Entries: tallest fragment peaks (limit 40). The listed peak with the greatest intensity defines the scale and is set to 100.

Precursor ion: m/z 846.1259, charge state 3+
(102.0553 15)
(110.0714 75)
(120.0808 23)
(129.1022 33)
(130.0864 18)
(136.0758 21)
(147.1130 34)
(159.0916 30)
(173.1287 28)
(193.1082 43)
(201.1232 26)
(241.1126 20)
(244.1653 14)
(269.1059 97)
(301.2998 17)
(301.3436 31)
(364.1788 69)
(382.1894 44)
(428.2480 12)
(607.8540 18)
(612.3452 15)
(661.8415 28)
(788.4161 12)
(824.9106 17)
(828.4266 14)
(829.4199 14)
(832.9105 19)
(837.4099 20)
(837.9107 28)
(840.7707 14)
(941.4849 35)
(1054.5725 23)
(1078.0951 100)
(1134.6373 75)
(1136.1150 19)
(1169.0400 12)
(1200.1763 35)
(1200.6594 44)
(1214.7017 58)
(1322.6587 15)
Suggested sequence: HMLPTVLRMAGDPVANVRFNVAK
ID confidence: 60%
Measured neutral mass: 2535.356 Da
Peak identities:
(102.0553 15) (?)
(110.0714 75) (H immonium)
(120.0808 23) (F immonium)
(129.1022 33) (y(1)-H2O)
(130.0864 18) (y(1)-NH3)
(136.0758 21) (?)
(147.1130 34) (y(1))
(159.0916 30) (?)
(173.1287 28) (?)
(193.1082 43) (?)
(201.1232 26) (y(2)-NH3)
(241.1126 20) (a(2))
(244.1653 14) (?)
(269.1059 97) (b(2))
(301.2998 17) (?)
(301.3436 31) (?)
(364.1788 69) (b(3)-H2O)
(382.1894 44) (b(3))
(428.2480 12) (?)
(607.8540 18) (y(11)++)
(612.3452 15) (?)
(661.8415 28) (b(12)++)
(788.4161 12) (?)
(824.9106 17) (?)
(828.4266 14) (?)
(829.4199 14) (?)
(832.9105 19) (?)
(837.4099 20) (?)
(837.9107 28) (?)
(840.7707 14) (?)
(941.4849 35) (?)
(1054.5725 23) (?)
(1078.0951 100) (y(20)++)
(1134.6373 75) (y(21)++)
(1136.1150 19) (?)
(1169.0400 12) (?)
(1200.1763 35) (?)
(1200.6594 44) (?)
(1214.7017 58) (y(11))
(1322.6587 15) (b(12))

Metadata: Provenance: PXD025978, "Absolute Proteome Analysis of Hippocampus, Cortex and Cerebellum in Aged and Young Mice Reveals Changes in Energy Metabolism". The material is from Mus musculus. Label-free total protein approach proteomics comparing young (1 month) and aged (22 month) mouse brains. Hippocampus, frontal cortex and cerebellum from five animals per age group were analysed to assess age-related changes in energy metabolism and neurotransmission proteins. Sample details: strain: C57BL/10J; extract: SDS lysate, MED FASP LysC and trypsin digest. Enzymatic digestion was performed using trypsin. Mass spectrometer Q Exactive HF, fragmentation HCD.